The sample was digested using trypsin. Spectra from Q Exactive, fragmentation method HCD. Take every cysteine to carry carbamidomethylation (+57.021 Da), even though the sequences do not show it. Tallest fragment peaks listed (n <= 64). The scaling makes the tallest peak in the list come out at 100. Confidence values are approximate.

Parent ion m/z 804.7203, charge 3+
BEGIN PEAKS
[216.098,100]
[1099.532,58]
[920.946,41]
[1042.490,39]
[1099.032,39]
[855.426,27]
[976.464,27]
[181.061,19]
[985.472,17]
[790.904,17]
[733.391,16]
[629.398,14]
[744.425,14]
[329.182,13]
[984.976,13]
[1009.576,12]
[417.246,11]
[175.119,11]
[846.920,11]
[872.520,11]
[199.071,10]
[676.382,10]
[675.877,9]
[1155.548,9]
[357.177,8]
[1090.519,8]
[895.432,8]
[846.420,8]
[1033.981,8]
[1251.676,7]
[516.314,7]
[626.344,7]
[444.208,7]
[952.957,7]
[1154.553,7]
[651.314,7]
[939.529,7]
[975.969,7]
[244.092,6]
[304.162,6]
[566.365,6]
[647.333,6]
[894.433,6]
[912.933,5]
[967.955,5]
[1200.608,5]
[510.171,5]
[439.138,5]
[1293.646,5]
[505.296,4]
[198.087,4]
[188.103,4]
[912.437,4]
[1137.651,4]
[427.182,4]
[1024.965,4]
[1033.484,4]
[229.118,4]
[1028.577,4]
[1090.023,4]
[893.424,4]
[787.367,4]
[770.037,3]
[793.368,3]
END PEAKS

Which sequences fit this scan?
SQLDQMEDDVNQHKDLVIER
Assignment confidence: 0.99

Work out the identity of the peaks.
175.119: y1 | 304.162: y2 | 417.246: y3 | 516.314: y4 | 629.398: y5 | 744.425: y6 | 872.520: y7 | 1009.576: y8 | 505.296: y8^2 | 1251.676: y10 | 626.344: y10^2 | 675.877: y11^2 | 733.391: y12^2 | 790.904: y13^2 | 855.426: y14^2 | 920.946: y15^2 | 984.976: y16^2 | 1042.490: y17^2 | 1099.032: y18^2 | 216.098: b2 | 329.182: b3 | 444.208: b4 | 846.420: y14-18^2 | 846.920: y14-17^2 | 912.437: y15-17^2 | 975.969: y16-18^2 | 976.464: y16-17^2 | 1033.484: y17-18^2 | 1033.981: y17-17^2 | 1090.023: y18-18^2 | 1090.519: y18-17^2 | 1154.553: y19-17^2 | 198.087: b2-18 | 199.071: b2-17 | 427.182: b4-17 | 188.103: a2 | 229.118: internal LD | 244.092: internal DQ | 357.177: internal QLD | 676.382: y11^2 13C | 912.933: y15-17^2 13C | 985.472: y16^2 13C | 1099.532: y18^2 13C

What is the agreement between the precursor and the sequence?
+0.2 ppm, based on a calculated m/z of 804.7202.

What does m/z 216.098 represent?
The annotation at m/z 216.098 is b2, which stands for the first 2 residues (SQ), charge 1+.